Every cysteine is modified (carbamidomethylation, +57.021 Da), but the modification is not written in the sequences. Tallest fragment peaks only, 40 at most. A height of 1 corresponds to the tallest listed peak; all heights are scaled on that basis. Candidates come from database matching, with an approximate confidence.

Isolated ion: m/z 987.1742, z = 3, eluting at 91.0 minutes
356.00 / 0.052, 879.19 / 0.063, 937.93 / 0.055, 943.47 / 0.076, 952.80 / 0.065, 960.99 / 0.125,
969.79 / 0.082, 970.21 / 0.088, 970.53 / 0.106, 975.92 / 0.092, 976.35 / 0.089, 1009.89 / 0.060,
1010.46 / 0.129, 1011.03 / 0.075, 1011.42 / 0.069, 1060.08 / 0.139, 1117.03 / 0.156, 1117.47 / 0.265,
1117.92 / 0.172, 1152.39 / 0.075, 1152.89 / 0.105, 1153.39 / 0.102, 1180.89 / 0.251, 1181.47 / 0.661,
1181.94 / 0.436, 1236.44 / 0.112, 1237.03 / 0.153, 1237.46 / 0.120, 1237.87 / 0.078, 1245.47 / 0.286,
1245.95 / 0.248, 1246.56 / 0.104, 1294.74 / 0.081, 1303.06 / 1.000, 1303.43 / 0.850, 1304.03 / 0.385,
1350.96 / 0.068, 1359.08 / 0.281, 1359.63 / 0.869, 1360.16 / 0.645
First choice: NQIDQGADVVYAAAGATGLGVLQTAADNKK
Match probability: 90%
Modified residues: none
Formula: C126H207N37O45
Calculated monoisotopic mass: 2958.5047 Da
Precursor error: -1.3 ppm
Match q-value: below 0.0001
Neutral mass: 2958.501 Da
Order taken from the database: N1-Q2, A12-K30
Ion assignments:
1303.06,y27²⁺
1359.63,y28²⁺
1181.47,y25²⁺
1245.47,y26²⁺
1117.47,y23²⁺
1060.08,y22²⁺
1010.46,y21²⁺
960.99,y20²⁺
970.53,y9-H2O
1152.89,y24²⁺
879.19,y19²⁺
356.00,b3

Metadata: Derived from Rhizobium cf. leguminosarum. Recorded for this sample: material: whole cell lysate; treatment: sulfoquinovose. Protein digestion was performed with trypsin. Note that the data were acquired on LTQ Orbitrap Elite with CID fragmentation. Expect fragment mass errors of up to 0.5 m/z.